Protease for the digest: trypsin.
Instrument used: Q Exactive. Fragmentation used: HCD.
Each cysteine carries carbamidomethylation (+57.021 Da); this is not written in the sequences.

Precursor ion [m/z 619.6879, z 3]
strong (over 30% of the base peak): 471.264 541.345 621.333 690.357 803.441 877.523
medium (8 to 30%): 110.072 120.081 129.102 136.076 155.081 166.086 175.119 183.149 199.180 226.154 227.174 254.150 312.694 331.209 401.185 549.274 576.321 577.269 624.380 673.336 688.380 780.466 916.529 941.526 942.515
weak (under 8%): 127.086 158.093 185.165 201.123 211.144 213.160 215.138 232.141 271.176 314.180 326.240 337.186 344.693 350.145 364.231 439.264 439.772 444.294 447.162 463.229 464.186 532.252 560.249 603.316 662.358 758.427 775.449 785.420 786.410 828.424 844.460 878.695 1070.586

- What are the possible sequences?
  - NPDHLLILPGVM(ox)PIVGR 99%

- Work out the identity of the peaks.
  immonium H at 110.072; internal PG-CO at 127.086; internal PG at 155.081; y1-NH3+ at 158.093; y1+ at 175.119; internal LP-CO at 183.149; internal IV-CO at 185.165; internal LL-CO at 199.180; internal LP at 211.144; internal IV at 213.160; internal LL at 227.174; y2+ at 232.141; internal PGV at 254.150; y5++ at 271.176; y6-CH4SO++ at 312.694; y3-NH3+ at 314.180; y3+ at 331.209; y6++ at 344.693; internal PDH at 350.145; internal HLL at 364.231; internal PGVM(ox) at 401.185; y9-CH4SO++ at 439.264; y4+ at 444.294; b4-NH3+ at 447.162; internal PDHL at 463.229; b4+ at 464.186; y9++ at 471.264; y5+ at 541.345; a5+ at 549.274; b5-NH3+ at 560.249; b5+ at 577.269; y6-CH4SO+ at 624.380; a6+ at 662.358; b6-NH3+ at 673.336; y6+ at 688.380; b6+ at 690.357; a7+ at 775.449; b7-H2O+ at 785.420; b7-NH3+ at 786.410; b7+ at 803.441; y8+ at 844.460; y9-CH4SO+ at 877.523; b8+ at 916.529; y9+ at 941.526; b10+ at 1070.586

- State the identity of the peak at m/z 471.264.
  m/z 471.264 is identified as y9++, representing the last 9 residues (PGVMPIVGR), charge 2+.

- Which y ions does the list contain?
  y1, y2, y3, y4, y5, y6, y8 and y9.

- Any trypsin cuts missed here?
  No site was missed.